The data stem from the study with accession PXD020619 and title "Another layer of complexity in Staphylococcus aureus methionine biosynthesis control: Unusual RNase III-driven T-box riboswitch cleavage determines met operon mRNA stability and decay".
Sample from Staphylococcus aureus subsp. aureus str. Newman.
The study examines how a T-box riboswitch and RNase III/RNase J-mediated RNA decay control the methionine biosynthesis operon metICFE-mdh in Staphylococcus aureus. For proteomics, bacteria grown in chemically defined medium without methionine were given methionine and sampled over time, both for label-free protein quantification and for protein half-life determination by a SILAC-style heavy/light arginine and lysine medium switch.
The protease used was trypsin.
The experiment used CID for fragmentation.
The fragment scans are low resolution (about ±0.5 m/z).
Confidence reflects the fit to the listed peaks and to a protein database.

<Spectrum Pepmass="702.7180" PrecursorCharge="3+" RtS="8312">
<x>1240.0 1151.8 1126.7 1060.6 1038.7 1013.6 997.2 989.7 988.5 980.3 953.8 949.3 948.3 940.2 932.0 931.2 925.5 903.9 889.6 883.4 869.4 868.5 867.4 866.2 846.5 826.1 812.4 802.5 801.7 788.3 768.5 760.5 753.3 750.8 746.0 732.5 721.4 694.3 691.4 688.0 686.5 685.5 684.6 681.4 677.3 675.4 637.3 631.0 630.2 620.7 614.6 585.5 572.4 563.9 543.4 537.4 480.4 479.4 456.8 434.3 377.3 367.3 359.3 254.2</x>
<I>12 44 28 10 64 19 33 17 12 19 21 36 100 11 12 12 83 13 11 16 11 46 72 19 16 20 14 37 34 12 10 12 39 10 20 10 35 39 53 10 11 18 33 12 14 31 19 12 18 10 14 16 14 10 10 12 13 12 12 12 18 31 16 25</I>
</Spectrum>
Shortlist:
1) LDLDISNIELINPATSELK(+8.01) | 99%
Protein: Phosphate acetyltransferase (pta, P65862); Residues: 60-78; Taxon: Staphylococcus aureus; Neutral mass: 2105.132 Da; Order not shown by the fragments: D2-L3, D4-E9, P13-T15, S16-K19
Annotated peaks:
m/z 434.3: y8^2
m/z 563.9: b10^2
m/z 620.7: b11^2
m/z 677.3: b12^2
m/z 753.3: y7
m/z 812.4: b15^2
m/z 846.5: b16-18^2
m/z 867.4: y8
m/z 868.5: y8 13C
m/z 883.4: y16^2
m/z 980.3: y9
m/z 997.2: y18^2
m/z 1013.6: b9
m/z 1126.7: b10